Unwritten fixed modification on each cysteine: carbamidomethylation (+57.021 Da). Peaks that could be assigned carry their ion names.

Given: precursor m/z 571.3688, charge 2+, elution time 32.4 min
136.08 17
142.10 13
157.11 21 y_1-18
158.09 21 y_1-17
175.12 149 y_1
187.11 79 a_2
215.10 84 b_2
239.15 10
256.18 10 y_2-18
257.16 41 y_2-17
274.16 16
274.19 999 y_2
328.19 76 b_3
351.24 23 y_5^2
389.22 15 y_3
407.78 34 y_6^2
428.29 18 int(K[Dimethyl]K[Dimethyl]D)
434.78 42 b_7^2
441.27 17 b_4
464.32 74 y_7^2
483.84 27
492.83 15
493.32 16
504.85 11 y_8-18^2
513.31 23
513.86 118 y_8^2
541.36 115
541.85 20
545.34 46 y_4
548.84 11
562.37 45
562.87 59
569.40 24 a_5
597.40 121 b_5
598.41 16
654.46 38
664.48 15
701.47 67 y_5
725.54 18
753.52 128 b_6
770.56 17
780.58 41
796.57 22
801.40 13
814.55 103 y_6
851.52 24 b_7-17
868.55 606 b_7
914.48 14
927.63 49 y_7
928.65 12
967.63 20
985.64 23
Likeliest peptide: DVILK[Dimethyl]K[Dimethyl]DVR, probability 90%
Mods: dimethylation on K5 and dimethylation on K6
Elemental formula: C52H96N14O14
Monoisotopic mass: 1140.7230 Da
Error: +0.0 ppm
Share of listed intensity explained: 83%
Bonds covered: 8 of 8
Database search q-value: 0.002
Protein match: Neural cell adhesion molecule 1 (Ncam1, P13595)
Position in protein: 157-165
Residues the ladder does not order: none

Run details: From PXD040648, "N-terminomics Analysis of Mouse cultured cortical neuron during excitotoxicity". The biological material was derived from Mus musculus. The sample: strain: C57BL/6; material: primary cortical neurons (embryonic, 7 days in vitro); medium: neurobasal medium with B27; extract: N-terminal peptide enrichment (TAILS); fraction: fraction 2. Enzyme: trypsin. Fragmentation: HCD; instrument: LTQ Orbitrap.